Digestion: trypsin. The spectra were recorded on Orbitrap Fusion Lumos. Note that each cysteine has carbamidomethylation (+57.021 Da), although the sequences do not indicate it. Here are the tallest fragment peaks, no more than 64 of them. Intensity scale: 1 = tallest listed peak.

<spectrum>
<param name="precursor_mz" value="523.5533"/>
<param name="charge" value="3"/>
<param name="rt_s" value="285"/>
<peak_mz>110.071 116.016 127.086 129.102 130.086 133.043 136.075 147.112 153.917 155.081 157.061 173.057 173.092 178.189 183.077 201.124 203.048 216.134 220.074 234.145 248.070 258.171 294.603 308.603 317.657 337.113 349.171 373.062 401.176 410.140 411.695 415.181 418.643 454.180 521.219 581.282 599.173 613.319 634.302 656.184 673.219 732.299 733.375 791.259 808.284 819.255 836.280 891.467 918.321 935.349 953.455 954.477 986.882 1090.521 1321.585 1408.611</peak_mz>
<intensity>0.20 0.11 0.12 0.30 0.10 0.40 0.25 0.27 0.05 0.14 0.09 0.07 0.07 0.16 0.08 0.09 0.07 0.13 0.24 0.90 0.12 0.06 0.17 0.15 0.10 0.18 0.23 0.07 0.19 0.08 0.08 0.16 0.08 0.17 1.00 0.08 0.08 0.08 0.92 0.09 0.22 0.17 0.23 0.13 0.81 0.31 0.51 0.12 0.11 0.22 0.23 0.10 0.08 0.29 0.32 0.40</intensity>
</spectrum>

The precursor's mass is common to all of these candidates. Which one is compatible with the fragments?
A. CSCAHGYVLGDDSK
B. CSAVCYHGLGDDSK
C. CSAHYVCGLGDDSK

A, sequence CSCAHGYVLGDDSK.

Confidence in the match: secure, 99%
Fragment assignments: y5 = 521.219; y6 = 634.302; y2 = 234.145; a7 = 808.284; b7 = 836.280; a1 = 133.043; y13 = 1408.611; y12 = 1321.585; y1-H2O = 129.102; y10 = 1090.521; y1 = 147.112; Imm-Y = 136.075; a2 = 220.074; y3 = 349.171; y7 = 733.375; y9 = 953.455; b8 = 935.349; b6 = 673.219; Imm-H = 110.071; b6 2+ = 337.113; b5 2+ = 308.603; y2-H2O = 216.134; b2 = 248.070; y6 2+ = 317.657; y1-NH3 = 130.086; b7 2+ = 418.643; y11 2+ = 581.282; int(GD) = 173.057